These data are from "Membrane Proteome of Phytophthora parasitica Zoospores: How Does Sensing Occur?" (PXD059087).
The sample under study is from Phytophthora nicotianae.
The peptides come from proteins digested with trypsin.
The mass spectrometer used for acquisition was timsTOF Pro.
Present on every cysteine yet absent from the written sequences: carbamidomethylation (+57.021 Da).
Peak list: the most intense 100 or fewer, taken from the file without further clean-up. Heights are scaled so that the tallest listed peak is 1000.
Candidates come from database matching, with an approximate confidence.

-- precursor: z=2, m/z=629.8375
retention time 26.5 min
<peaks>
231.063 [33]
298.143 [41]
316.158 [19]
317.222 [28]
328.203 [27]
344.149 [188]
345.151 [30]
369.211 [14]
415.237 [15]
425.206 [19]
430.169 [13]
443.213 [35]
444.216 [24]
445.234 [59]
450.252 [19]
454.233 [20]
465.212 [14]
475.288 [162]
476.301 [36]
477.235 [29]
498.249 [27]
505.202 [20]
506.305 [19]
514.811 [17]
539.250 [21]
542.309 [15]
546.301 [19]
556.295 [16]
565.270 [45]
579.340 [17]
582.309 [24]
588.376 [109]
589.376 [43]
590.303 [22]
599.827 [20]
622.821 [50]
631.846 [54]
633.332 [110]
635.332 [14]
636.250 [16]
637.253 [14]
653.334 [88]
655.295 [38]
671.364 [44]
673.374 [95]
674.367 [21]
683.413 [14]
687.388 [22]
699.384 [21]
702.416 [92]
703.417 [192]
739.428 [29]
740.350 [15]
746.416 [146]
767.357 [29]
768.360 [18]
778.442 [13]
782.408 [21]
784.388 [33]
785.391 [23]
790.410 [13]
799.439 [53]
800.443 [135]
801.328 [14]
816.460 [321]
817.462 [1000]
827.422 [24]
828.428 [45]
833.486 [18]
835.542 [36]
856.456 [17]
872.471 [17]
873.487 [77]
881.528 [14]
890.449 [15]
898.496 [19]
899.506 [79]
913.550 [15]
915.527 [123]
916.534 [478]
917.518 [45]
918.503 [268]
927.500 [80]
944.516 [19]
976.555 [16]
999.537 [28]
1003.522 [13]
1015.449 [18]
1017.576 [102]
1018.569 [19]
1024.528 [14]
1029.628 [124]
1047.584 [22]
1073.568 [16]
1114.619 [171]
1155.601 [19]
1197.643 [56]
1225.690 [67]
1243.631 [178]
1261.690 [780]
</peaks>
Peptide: DDLVNNLGTVAK, almost certain, 99%
Modified residues: none
Precursor mass error: +3.1 ppm
Share of listed intensity explained: 20%
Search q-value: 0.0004
Measured neutral mass: 1257.660 Da
Order taken from the database: G8-T9, V10-K12
Ions assigned: 317.222 = y3, 475.288 = y5, 588.376 = y6, 702.416 = y7, 816.460 = y8, 915.527 = y9, 514.811 = y10++, 231.063 = b2, 344.149 = b3, 443.213 = b4, 784.388 = b7, 799.439 = y8-NH3, 898.496 = y9-NH3, 506.305 = y10-NH3++, 425.206 = b4-H2O, 539.250 = b5-H2O, 767.357 = b7-NH3, 316.158 = a3, 345.151 = b3 iso1, 589.376 = y6 iso1, 768.360 = b7-NH3 iso1, 785.391 = b7 iso1